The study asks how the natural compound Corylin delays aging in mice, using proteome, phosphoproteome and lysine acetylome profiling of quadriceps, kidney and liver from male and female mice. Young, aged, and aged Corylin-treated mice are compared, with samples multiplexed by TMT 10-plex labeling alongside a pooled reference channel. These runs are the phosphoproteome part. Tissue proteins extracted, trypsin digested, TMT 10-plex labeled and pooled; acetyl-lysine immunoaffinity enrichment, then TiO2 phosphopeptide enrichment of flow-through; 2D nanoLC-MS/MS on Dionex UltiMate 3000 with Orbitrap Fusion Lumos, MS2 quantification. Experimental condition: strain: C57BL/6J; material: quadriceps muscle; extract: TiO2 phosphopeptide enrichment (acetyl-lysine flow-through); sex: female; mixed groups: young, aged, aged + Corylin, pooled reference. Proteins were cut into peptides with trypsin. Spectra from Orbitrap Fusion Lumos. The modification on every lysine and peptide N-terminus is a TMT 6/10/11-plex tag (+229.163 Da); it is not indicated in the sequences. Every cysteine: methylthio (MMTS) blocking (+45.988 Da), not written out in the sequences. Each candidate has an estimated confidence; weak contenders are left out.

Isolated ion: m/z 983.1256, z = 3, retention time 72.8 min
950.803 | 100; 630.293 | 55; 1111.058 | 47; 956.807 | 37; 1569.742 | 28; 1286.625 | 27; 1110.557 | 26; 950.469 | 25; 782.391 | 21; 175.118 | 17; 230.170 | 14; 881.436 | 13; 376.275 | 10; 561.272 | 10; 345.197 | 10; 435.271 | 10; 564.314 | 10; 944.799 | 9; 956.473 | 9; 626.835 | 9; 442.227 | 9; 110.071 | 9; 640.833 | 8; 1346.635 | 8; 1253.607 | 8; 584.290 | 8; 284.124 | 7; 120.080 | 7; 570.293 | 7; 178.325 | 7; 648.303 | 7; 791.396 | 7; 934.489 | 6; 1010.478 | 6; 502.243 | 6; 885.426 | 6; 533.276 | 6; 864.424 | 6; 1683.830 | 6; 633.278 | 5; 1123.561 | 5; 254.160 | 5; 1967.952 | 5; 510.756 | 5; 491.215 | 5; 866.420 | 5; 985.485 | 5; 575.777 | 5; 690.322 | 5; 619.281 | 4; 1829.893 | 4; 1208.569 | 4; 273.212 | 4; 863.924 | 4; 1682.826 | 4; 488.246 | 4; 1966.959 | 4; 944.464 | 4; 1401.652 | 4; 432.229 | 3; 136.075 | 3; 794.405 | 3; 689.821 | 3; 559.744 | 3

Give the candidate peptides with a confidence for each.
DSES(ph)PRHFIPADYLESTEEFIR, probability 99%

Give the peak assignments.
630.29 b4-H3PO4, 1111.06 y18²⁺ iso1, 1569.74 y13, 1286.63 y10, 1110.56 y18²⁺, 950.47 precursor-H3PO4³⁺, 782.39 b12-H3PO4²⁺, 175.12 y1, 230.17 cleaved tag, 881.44 y7, 561.27 b3, 345.20 b1, 435.27 y3, 564.31 y4, 442.23 b6-H3PO4²⁺, 110.07 immonium H, 640.83 b9-H3PO4²⁺, 584.29 b8-H3PO4²⁺, 284.12 internal PAD, 120.08 immonium F, 1010.48 y8, 533.28 a3, 864.42 b13-H3PO4²⁺ iso1, 1683.83 y14 iso1, 633.28 b8²⁺, 1123.56 y9, 254.16 internal PR, 1967.95 y16 iso1, 510.76 b7-H3PO4²⁺, 491.22 b6²⁺, 690.32 b9²⁺ iso1, 1829.89 y15, 863.92 b13-H3PO4²⁺, 1682.83 y14, 1966.96 y16, 1401.65 y11, 432.23 b2, 136.08 immonium Y, 794.41 y6, 689.82 b9²⁺, 559.74 b7²⁺

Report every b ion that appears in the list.
b1, b2, b3, b6, b7, b8 and b9.

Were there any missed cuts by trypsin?
missed=1; after R6.

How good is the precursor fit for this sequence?
theoretical_mz=983.1286; error=-3.1 ppm.

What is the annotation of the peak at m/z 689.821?
That's b9²⁺ at m/z 689.821, in other words the first 9 residues (DSESPRHFI), charge 2+.